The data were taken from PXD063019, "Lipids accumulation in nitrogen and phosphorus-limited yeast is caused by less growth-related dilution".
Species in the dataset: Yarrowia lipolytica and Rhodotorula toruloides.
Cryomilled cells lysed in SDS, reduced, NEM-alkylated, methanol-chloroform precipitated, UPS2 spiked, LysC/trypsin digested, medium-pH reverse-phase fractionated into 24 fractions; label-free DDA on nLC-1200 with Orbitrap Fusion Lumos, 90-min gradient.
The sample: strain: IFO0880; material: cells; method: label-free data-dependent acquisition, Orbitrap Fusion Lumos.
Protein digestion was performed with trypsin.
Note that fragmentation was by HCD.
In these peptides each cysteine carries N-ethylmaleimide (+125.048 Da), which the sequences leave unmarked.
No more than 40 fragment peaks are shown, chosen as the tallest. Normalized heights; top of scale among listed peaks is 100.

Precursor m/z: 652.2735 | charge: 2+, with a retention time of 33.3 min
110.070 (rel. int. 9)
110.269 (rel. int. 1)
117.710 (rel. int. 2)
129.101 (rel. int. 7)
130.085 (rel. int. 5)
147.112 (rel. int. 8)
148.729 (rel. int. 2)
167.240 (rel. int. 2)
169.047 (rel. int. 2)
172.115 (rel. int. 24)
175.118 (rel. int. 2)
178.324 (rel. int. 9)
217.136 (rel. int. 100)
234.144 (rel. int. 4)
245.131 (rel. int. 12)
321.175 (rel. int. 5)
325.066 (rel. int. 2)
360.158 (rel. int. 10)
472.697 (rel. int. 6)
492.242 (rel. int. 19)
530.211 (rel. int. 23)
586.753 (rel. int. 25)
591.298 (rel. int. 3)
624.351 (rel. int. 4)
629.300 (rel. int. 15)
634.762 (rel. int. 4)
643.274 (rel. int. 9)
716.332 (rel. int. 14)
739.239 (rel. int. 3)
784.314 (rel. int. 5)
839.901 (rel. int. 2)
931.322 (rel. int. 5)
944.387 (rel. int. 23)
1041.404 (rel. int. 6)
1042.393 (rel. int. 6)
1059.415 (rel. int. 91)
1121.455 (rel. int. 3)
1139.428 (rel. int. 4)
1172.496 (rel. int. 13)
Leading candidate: MIDCSHGNSSK, probability 99%
PTMs: only the fixed ones
Theoretical neutral mass: 1302.5333 Da
Error: -0.6 ppm
Cleavages seen: 9 of 10
Peak assignments: {"110.070": "imm H", "129.101": "y1-H2O", "130.085": "y1-NH3", "147.112": "y1", "217.136": "a2", "234.144": "y2", "245.131": "b2", "321.175": "y3", "360.158": "b3", "472.697": "y8^2+", "492.242": "y5", "530.211": "y9^2+", "586.753": "y10^2+", "629.300": "y6", "643.274": "parent-H2O^2+", "716.332": "y7", "944.387": "y8", "1041.404": "y9-H2O", "1042.393": "y9-NH3", "1059.415": "y9", "1139.428": "b10-H2O", "1172.496": "y10"}